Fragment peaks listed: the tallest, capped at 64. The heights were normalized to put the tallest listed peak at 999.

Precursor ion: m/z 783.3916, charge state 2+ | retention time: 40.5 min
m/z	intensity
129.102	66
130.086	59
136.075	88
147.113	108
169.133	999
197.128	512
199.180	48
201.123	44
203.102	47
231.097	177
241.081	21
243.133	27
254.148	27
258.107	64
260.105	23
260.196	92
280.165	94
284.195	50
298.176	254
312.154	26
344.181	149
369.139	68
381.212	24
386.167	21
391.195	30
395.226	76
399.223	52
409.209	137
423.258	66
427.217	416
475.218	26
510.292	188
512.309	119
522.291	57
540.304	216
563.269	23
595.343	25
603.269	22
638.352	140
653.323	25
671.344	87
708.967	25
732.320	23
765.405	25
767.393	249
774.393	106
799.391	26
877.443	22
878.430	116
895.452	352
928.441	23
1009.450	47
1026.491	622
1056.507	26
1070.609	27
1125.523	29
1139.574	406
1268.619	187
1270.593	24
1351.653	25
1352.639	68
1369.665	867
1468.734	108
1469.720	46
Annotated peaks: 147.113: y1; 260.196: y2; 423.258: y3; 510.292: y4; 638.352: y5; 767.393: y6; 895.452: y7; 1026.491: y8; 1139.574: y9; 1268.619: y10; 1369.665: y11; 1468.734: y12; 197.128: b2; 298.176: b3; 427.217: b4; 540.304: b5; 671.344: b6; 928.441: b8; 1056.507: b9; 129.102: y1-18; 130.086: y1-17; 877.443: y7-18; 878.430: y7-17; 1351.653: y11-18; 1352.639: y11-17; 280.165: b3-18; 409.209: b4-18; 522.291: b5-18; 1125.523: b10-18; 169.133: a2; 399.223: a4; 512.309: a5; 774.393: parent-18^2+; 201.123: VT internal; 203.102: TE-28 internal; 231.097: TE internal; 243.133: EL internal; 258.107: QE internal; 260.105: MQ internal; 344.181: TEL internal; 386.167: QEQ internal; 475.218: TELM internal; 136.075: immonium Y
Possible identities:
- PVTELMQEQSYLK (0.90)
Modifications: none; Monoisotopic mass: 1564.7807 Da; Intensity explained: 91%; Backbone bonds with an ion: 12 of 12; Species: Homo sapiens

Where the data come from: Biological source: Homo sapiens. Ion dissociation was performed by HCD.